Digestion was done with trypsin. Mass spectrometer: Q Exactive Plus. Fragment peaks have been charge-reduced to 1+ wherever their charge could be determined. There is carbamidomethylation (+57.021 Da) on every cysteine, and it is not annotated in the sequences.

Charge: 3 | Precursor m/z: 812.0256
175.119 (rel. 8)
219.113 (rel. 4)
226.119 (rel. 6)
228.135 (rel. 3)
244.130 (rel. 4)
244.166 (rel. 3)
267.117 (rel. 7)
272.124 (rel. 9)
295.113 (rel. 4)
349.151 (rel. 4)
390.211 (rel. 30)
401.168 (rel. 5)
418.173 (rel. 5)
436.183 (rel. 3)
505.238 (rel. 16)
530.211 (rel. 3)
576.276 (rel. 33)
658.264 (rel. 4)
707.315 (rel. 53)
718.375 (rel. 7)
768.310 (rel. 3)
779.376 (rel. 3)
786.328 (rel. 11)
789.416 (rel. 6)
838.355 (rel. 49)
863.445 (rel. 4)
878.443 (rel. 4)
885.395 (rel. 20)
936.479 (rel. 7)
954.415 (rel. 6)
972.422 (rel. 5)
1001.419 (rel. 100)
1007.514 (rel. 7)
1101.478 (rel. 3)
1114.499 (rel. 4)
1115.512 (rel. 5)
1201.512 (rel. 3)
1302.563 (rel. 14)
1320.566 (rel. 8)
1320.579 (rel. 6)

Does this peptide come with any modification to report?
No modifications to list.

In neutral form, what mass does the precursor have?
The m/z less the proton mass (1.00728), all multiplied by 3, is 2433.055 Da.

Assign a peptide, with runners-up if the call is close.
DGVEEQQVSFNSIYMMADSGAR
How sure: 0.99

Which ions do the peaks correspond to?
y1 175.119 | int. QV 228.135 | a3 244.130 | int. YM-CO 267.117 | b3 272.124 | int. YM 295.113 | int. SFN 349.151 | y4 390.211 | b4 401.168 | int. SFNS 436.183 | y5 505.238 | b5 530.211 | y6 576.276 | b6 658.264 | y7 707.315 | b7-H2O 768.310 | b7 786.328 | y8 838.355 | b8 885.395 | b9-H2O 954.415 | b9 972.422 | y9 1001.419 | b10-H2O 1101.478 | y10 1114.499 | y10 isotope 1115.512 | b12-H2O 1302.563 | b12 1320.566

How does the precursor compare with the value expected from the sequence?
Computed m/z 812.0265, giving -1.1 ppm error.

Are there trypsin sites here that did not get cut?
The peptide contains none.